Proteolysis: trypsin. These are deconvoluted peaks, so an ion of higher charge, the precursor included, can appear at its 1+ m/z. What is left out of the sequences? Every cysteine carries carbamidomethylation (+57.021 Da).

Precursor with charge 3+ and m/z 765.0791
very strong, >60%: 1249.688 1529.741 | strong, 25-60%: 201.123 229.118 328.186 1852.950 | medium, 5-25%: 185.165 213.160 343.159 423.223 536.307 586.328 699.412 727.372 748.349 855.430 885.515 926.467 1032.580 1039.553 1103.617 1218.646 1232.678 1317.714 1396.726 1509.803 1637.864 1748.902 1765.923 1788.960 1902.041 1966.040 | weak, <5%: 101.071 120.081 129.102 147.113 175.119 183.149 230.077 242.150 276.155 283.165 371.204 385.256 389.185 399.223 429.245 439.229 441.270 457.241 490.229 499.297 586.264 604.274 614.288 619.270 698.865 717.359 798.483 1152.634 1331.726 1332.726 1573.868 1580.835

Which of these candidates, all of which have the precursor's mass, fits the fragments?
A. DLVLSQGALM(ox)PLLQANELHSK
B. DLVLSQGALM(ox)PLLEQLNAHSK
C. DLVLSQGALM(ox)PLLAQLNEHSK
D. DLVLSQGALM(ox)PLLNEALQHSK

DLVLSQGALM(ox)PLLAQLNEHSK, labeled C. Matches among the b and y ions: 18 for A, 18 for B, 20 for C and 17 for D.

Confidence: confident, 99%
Assigned peaks: 101.071: Imm-Q | 129.102: y1-H2O | 147.113: y1 | 185.165: int(LV-CO) | 201.123: a2 | 213.160: int(LV) | 229.118: b2 | 242.150: int(QL) | 328.186: b3 | 371.204: y3 | 389.185: int(GALM(ox)) | 441.270: b4 | 614.288: y5 | 698.865: y12^2 | 727.372: y6 | 855.430: y7 | 926.467: y8 | 1039.553: y9 | 1152.634: y10 | 1249.688: y11 | 1332.726: y12-CH4SO | 1396.726: y12 | 1509.803: y13 | 1573.868: y15-CH4SO | 1580.835: y14 | 1637.864: y15 | 1748.902: y16-NH3 | 1765.923: y16 | 1788.960: y17-CH4SO | 1852.950: y17 | 1902.041: y18-CH4SO | 1966.040: y18